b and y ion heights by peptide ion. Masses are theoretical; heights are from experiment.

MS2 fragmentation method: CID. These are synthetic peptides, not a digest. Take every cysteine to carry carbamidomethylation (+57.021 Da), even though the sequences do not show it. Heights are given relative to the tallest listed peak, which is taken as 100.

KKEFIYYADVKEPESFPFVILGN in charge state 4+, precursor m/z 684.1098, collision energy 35
216.136 1 <b5+++>
257.197 1 <b2>
270.490 1 <b6+++>
303.166 87 <y3>
323.700 1 <b5++>
324.844 1 <b7+++>
386.866 1 <b9+++>
405.231 5 <b6++>
416.250 40 <y4>
462.587 1 <b11+++>
486.763 9 <b7++>
505.601 1 <b12+++>
515.319 7 <y5>
522.282 17 <b8++>
533.308 1 <b4>
579.795 10 <b9++>
580.966 38 <b14+++>
629.329 19 <b10++>
646.392 9 <b5>
659.000 55 <b16+++>
662.387 5 <y6>
691.351 9 <b17+++>
693.377 12 <b11++>
738.890 3 <y13++>
740.373 77 <b18+++>
757.898 14 <b12++>
759.440 28 <y7>
788.424 4 <y14++>
806.424 6 <b13++>
809.456 4 <b6>
845.938 4 <y15++>
870.946 13 <b14++>
881.457 5 <y16++>
906.508 5 <y8>
914.462 12 <b15++>
962.988 5 <y17++>
972.519 2 <b7>
987.996 65 <b16++>
993.540 2 <y9>
1036.522 2 <b17++>
1043.556 1 <b8>
1044.520 4 <y18++>
1101.062 3 <y19++>
1110.057 28 <b18++>
1122.583 1 <y10>
1158.583 2 <b9>
1159.591 100 <b19++>
1174.596 2 <y20++>
1216.133 60 <b20++>
1219.636 1 <y11>
1257.651 2 <b10>
1272.675 1 <b21++>
1348.678 1 <y12>

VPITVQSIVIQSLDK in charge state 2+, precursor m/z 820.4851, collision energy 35
262.140 7 <y2>
310.213 2 <b3>
375.224 10 <y3>
411.260 16 <b4>
458.279 4 <y8++>
462.256 18 <y4>
501.795 1 <y9++>
510.329 9 <b5>
590.314 32 <y5>
615.359 1 <y11++>
638.387 16 <b6>
665.882 5 <y12++>
703.398 32 <y6>
722.424 36 <y13++>
725.419 11 <b7>
802.467 100 <y7>
838.503 10 <b8>
915.551 30 <y8>
937.572 25 <b9>
1002.583 49 <y9>
1050.656 13 <b10>
1130.642 77 <y10>
1178.714 6 <b11>
1229.710 30 <y11>
1265.746 6 <b12>
1330.758 49 <y12>
1378.830 2 <b13>
1443.842 19 <y13>
1493.857 6 <b14>

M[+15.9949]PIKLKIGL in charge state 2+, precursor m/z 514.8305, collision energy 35
189.123 24 <y2>
245.095 27 <b2>
272.197 1 <y5++>
300.183 2 <b5++>
302.207 22 <y3>
336.244 3 <y6++>
358.180 52 <b3>
364.230 8 <b6++>
392.786 37 <y7++>
420.772 75 <b7++>
430.302 41 <y4>
441.313 48 <y8++>
449.283 59 <b8++>
486.274 13 <b4>
543.386 89 <y5>
599.359 20 <b5>
671.481 100 <y6>
727.453 29 <b6>
784.565 47 <y7>
840.538 18 <b7>
881.618 21 <y8>
897.559 3 <b8>

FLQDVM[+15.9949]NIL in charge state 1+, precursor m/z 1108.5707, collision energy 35
359.229 1 <y3>
389.218 1 <b3>
504.245 1 <b4>
506.264 7 <y4>
603.314 8 <b5>
605.333 2 <y5>
720.360 1 <y6>
750.349 8 <b6>
848.418 7 <y7>
864.392 16 <b7>
961.502 3 <y8>
977.476 100 <b8>

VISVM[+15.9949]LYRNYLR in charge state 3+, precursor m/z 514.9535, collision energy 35
175.119 1 <y1>
213.160 6 <b2>
226.137 1 <y3++>
283.158 1 <y4++>
288.203 1 <y2>
300.192 1 <b3>
361.209 1 <y5++>
399.260 1 <b4>
442.741 1 <y6++>
451.266 1 <y3>
489.776 1 <b8++>
499.283 1 <y7++>
546.296 1 <b5>
546.797 1 <b9++>
565.309 1 <y4>
572.800 2 <y8++>
622.334 2 <y9++>
628.329 1 <b10++>
659.380 1 <b6>
665.850 100 <y10++>
721.410 1 <y5>
722.392 4 <y11++>
822.443 1 <b7>
884.474 1 <y6>
1092.587 1 <b9>

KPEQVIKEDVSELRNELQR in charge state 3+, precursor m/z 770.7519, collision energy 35
226.155 3 <b2>
242.132 1 <b4++>
273.156 1 <y4++>
303.178 1 <y2>
330.177 1 <y5++>
348.208 1 <b6++>
355.198 6 <b3>
408.228 1 <y6++>
412.255 1 <b7++>
416.262 9 <y3>
464.770 28 <y7++>
483.256 2 <b4>
529.291 3 <y8++>
534.290 1 <b9++>
545.304 12 <y4>
572.807 3 <y9++>
582.325 7 <b5>
622.341 86 <y10++>
627.340 1 <b11++>
659.347 9 <y5>
679.855 17 <y11++>
691.862 1 <b12++>
695.409 25 <b6>
744.376 30 <y12++>
748.404 18 <b13++>
808.424 30 <y13++>
815.448 3 <y6>
823.504 8 <b7>
826.454 4 <b14++>
864.966 57 <y14++>
883.476 4 <b15++>
914.500 37 <y15++>
928.532 3 <y7>
947.997 13 <b16++>
952.546 6 <b8>
978.529 100 <y16++>
1004.539 8 <b17++>
1043.050 75 <y17++>
1057.575 1 <y8>
1067.573 20 <b9>
1068.568 24 <b18++>
1091.577 90 <y18++>
1144.607 1 <y9>
1166.642 1 <b10>
1243.675 5 <y10>
1253.674 1 <b11>
1358.702 1 <y11>
1382.716 3 <b12>
1615.840 1 <y13>
1765.944 1 <b15>

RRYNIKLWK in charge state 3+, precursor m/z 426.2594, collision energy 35
147.113 8 <y1>
157.108 2 <b2++>
167.100 1 <y2++>
238.640 1 <b3++>
295.662 2 <b4++>
313.210 2 <b2>
333.192 6 <y2>
344.231 4 <y5++>
352.204 2 <b5++>
416.251 10 <b6++>
446.276 2 <y3>
472.793 17 <b7++>
476.273 1 <b3>
482.784 1 <y7++>
560.835 1 <y8++>
565.833 100 <b8++>
590.316 1 <b4>
687.455 2 <y5>
703.400 2 <b5>
801.498 1 <y6>
831.495 1 <b6>
944.579 1 <b7>
964.561 1 <y7>